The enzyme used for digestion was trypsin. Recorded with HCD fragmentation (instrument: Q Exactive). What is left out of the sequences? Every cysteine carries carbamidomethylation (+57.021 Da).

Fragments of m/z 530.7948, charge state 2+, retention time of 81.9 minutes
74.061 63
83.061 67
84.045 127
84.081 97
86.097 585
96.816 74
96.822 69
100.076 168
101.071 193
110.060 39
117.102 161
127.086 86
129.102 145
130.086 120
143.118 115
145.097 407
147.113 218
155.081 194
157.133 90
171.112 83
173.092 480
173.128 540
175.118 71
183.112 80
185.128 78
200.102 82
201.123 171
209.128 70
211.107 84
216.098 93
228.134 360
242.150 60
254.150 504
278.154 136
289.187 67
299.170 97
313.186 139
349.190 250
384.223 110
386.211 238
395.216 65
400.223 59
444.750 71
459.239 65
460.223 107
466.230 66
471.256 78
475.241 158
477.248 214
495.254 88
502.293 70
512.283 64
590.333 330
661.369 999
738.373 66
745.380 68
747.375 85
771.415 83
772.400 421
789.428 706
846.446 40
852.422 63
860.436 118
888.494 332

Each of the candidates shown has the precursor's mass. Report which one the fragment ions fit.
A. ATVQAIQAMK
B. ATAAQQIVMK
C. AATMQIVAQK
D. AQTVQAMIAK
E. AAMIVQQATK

A; ATVQAIQAMK. Counting the matched b and y ions gives 13 for A, 5 for B, 1 for C, 4 for D and 1 for E.

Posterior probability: 0.99
What each peak is: 74.061 immonium T, 84.045 immonium Q-NH3, 84.081 immonium K-NH3, 86.097 immonium L/I, 101.071 immonium Q, 129.102 y1-H2O+, 130.086 y1-NH3+, 145.097 a2+, 147.113 y1+, 155.081 b2-H2O+, 157.133 AI-CO internal, 173.092 b2+, 173.128 TV-CO internal, 183.112 TV-H2O internal, 185.128 AI internal, 200.102 QA internal, 201.123 TV internal, 228.134 VQ internal, 242.150 IQ internal, 254.150 b3-H2O+, 278.154 y2+, 299.170 VQA internal, 313.186 QAI internal, 349.190 y3+, 384.223 AIQA internal, 395.216 y7++, 400.223 b4+, 444.750 y8++, 459.239 y4-H2O+, 460.223 y4-NH3+, 471.256 b5+, 477.248 y4+, 590.333 y5+, 661.369 y6+, 772.400 y7-NH3+, 789.428 y7+, 888.494 y8+